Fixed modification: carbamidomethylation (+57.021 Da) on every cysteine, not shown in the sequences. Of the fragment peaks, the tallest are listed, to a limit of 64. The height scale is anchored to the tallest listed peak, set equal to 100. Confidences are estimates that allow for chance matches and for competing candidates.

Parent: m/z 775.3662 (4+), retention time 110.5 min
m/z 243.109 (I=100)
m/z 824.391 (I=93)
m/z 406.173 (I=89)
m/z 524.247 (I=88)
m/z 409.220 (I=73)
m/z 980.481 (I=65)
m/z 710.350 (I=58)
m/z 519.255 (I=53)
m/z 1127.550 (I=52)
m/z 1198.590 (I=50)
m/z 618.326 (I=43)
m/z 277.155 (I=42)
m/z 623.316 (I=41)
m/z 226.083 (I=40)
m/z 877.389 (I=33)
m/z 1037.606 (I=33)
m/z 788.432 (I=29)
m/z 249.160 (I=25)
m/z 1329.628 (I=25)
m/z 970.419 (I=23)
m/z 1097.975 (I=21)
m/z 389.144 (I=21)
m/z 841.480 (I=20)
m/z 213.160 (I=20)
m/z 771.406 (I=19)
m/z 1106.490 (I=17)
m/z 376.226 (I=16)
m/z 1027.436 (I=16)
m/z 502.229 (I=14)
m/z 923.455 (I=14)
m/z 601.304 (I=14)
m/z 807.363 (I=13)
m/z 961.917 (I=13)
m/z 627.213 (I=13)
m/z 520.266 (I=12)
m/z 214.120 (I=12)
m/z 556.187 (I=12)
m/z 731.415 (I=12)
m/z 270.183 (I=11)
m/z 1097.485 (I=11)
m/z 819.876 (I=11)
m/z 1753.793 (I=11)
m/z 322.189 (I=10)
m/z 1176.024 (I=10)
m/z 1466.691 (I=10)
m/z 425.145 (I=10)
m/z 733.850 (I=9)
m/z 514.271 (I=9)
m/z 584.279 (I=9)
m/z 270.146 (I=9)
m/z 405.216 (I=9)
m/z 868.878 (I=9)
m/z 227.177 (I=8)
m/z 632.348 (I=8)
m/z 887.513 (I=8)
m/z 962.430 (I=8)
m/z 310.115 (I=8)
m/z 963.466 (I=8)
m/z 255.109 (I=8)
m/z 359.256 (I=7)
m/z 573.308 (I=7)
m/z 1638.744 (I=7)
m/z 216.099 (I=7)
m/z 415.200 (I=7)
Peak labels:
internal LV	213.160
internal VN	214.120
internal TN	216.099
b2-NH3	226.083
b2	243.109
internal YL-CO	249.160
internal VLG	270.183
internal YL	277.155
internal GDH	310.115
y2	322.189
internal YLV	376.226
b3-NH3	389.144
internal QYL	405.216
b3	406.173
y3	409.220
internal N(+0.98)GDH	425.145
b4-NH3	502.229
b4	519.255
y4	524.247
b5-NH3	601.304
b5	618.326
y5	623.316
y6	710.350
b6	731.415
y13²⁺	733.850
b7-NH3	771.406
b7	788.432
y7-NH3	807.363
y15²⁺	819.876
y7	824.391
y16-NH3²⁺	868.878
y16²⁺	877.389
b8	887.513
y8	923.455
y17-NH3²⁺	961.917
y9-NH3	963.466
y17²⁺	970.419
y9	980.481
y18²⁺	1027.436
y20-H2O²⁺	1097.485
y20-NH3²⁺	1097.975
y20²⁺	1106.490
y10	1127.550
y22-NH3²⁺	1176.024
y11	1198.590
y12	1329.628
y13	1466.691
y15	1638.744
Possible peptides:
1) NQYLVLGVGTNWN(+0.98)GDHMAFGVNSVDSFR (confidence 98%)
Precursor mass error: +0.2 ppm | Share of listed intensity explained: 88% | Bonds covered: 23 of 27 | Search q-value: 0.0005 | Measured neutral mass: 3097.436 Da | Residues whose order the peaks leave open: N1-Q2, G9-T10, G14-D15, F27-R28

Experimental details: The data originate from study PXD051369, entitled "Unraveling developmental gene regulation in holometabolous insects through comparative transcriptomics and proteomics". The sample originates from Bombyx mori. Recorded for this sample: material: whole animal; time: egg, freshly laid (white); stage: egg. Proteins were cut into peptides with trypsin. Spectra were acquired by HCD fragmentation; the instrument was Orbitrap Exploris 480.